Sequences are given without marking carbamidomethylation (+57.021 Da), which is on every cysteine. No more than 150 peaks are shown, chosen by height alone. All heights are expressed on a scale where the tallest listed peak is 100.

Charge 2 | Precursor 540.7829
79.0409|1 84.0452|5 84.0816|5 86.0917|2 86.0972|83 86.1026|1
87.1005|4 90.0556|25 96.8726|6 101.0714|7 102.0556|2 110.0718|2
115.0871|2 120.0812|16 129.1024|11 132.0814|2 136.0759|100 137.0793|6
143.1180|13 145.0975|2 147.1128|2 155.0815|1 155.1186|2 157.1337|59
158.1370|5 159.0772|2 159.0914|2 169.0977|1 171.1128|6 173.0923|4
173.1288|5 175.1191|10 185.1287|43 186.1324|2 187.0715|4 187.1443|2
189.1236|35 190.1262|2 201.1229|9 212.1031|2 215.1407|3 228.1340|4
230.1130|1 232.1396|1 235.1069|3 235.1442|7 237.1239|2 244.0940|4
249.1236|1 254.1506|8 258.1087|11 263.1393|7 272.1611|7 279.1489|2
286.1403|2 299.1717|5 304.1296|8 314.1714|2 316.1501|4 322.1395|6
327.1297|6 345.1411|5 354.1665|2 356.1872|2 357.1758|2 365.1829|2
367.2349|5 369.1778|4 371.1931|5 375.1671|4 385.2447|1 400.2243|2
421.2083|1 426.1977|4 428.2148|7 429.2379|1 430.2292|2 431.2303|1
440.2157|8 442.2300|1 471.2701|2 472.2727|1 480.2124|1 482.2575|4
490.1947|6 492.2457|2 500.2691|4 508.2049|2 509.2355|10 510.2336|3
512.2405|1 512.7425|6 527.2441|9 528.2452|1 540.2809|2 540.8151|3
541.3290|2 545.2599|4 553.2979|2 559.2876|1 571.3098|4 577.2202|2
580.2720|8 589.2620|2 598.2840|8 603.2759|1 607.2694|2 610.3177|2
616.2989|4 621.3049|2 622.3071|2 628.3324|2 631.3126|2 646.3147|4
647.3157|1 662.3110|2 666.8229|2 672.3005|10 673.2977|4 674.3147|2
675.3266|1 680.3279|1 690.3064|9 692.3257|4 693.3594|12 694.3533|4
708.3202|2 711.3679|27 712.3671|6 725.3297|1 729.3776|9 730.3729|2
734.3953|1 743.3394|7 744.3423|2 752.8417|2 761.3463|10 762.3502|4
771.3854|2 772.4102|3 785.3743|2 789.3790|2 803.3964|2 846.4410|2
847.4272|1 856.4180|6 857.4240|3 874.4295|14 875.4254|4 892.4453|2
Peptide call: ALSIDAGTYVA (confidence 99%)
Modifications: none | Theoretical neutral mass: 1079.5499 Da | Intensity explained: 58% | Bonds covered: 9 of 10 | Termini: one end was not made by the enzyme | Residues whose order the peaks leave open: A1-L2
Ions assigned:
imm L/I 86.0972
imm L/I M+1 87.1005
y1+ 90.0556
imm Y 136.0759
imm Y M+1 137.0793
a2+ 157.1337
a2+ M+1 158.1370
internal GT 159.0772
y2-H2O+ 171.1128
internal LS-CO 173.1288
b2+ 185.1287
b2+ M+1 186.1324
internal DA 187.0715
y2+ 189.1236
y2+ M+1 190.1262
internal LS 201.1229
internal AGT-H2O 212.1031
internal AGT 230.1130
internal YV-CO 235.1442
internal DAG 244.0940
b3-H2O+ 254.1506
internal YV 263.1393
b3+ 272.1611
internal GTY-H2O 304.1296
internal SID 316.1501
internal GTY 322.1395
internal DAGT 345.1411
internal IDAG 357.1758
b4-H2O+ 367.2349
b4+ 385.2447
internal GTYV 421.2083
internal LSID 429.2379
b5-H2O+ 482.2575
y5-H2O+ 492.2457
b5+ 500.2691
b6-H2O+ 553.2979
b6+ 571.3098
b7-H2O+ 610.3177
b7+ 628.3324
b8-H2O+ 711.3679
b8-H2O+ M+1 712.3671
b8+ 729.3776
b9-H2O+ 874.4295
b9-H2O+ M+1 875.4254
b9+ 892.4453

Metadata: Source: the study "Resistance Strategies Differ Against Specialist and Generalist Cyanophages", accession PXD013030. Protease used: trypsin. Instrument used: Q Exactive. Fragmentation used: HCD.